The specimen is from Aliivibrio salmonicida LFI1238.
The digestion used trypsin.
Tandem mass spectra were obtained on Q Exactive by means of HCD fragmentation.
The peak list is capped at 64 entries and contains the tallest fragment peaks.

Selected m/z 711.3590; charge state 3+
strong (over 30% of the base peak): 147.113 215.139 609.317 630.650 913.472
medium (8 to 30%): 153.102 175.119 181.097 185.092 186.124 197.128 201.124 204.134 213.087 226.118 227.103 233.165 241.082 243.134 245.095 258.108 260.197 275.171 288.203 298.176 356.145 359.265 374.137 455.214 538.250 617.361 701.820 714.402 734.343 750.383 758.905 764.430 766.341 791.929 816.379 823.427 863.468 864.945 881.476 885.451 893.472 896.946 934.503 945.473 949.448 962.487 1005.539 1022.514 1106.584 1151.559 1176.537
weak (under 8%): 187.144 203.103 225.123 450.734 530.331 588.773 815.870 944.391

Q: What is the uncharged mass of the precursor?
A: 2131.055 Da = 3 × (m/z − 1.00728).

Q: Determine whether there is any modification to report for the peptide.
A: Yep: oxidation on M4 and oxidation on M11.

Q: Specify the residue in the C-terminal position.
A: Residue: lysine (K).

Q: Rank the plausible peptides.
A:
- EIPM(ox)EGDRLIM(ox)TPEEVIK (confidence 99%)

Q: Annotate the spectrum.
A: {"a2+": 215.139, "y16+++": 630.650, "y1+": 147.113, "y16-CH4SO++": 913.472, "y2+": 260.197, "y14++": 823.427, "PEE internal": 356.145, "y15-CH4SO++": 864.945, "y16++": 945.473, "y15++": 896.946, "y6+": 714.402, "y13++": 758.905, "b2+": 243.134, "PM(ox)E internal": 374.137, "PEEV internal": 455.214, "b10-CH4SO+": 1106.584, "y3+": 359.265, "y8+": 962.487, "b2-H2O+": 225.123}
Another precursor seems to contribute: AAQEEEFSLELR, charge 2, m/z 711.35; its peaks: y1+ 175.119, y2+ 288.203, y4+ 530.331, y5+ 617.361, y6+ 764.430, y7+ 893.472, y8+ 1022.514, y9+ 1151.559